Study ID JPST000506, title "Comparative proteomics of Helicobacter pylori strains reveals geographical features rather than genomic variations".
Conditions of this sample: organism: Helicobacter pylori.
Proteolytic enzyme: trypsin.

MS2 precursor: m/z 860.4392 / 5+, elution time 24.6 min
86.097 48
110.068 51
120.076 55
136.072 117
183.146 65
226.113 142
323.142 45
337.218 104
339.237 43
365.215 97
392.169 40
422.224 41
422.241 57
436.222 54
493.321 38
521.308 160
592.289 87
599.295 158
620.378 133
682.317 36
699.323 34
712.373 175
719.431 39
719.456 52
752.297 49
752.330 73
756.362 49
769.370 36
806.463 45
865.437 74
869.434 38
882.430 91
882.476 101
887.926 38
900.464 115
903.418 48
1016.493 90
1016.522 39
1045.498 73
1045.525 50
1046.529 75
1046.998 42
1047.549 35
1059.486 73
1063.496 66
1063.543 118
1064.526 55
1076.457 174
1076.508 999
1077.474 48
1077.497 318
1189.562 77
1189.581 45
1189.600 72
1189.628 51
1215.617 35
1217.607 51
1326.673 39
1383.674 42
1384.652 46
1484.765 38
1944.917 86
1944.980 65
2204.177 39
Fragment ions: y3 +C(cam)GR at 392.169, y5 +SL at 592.289, y6 +C(cam) at 752.330, y9 +PNL at 1076.508, y10 +I at 1189.581, y11 +H at 1326.673, y12 +G at 1383.674, y15^2 +NNY at 887.926, y17 +GL at 1944.917, y21^2 at 1215.617, b5 at 436.222, b6 +Y at 599.295, b7 +L at 712.373, b9 +ST at 900.464, b10 +Y at 1063.543, b12 +PG at 1217.607, b15 +PIG at 1484.765, b21^2 at 1047.549, y9-NH3 at 1059.486, b9-H2O at 882.430, b10-H2O at 1045.498, b18-H2O^2 at 882.476, b37-H2O^2 at 1944.980, a12 at 1189.600, internal PGPIG at 422.241, internal PGPIGV at 521.308, immonium L/I at 86.097, immonium H at 110.068
Proposed peptides:
#1 IGGHAYLSTYPGPIGVVVSPQLFGLNNYGHIPNLC(cam)SLC(cam)GR | 0.90
PTMs: carbamidomethylation on C35 and carbamidomethylation on C38 | Theoretical neutral mass: 4297.1565 Da | Error: +0.7 ppm | Intensity explained: 54% | Measured neutral mass: 4297.160 Da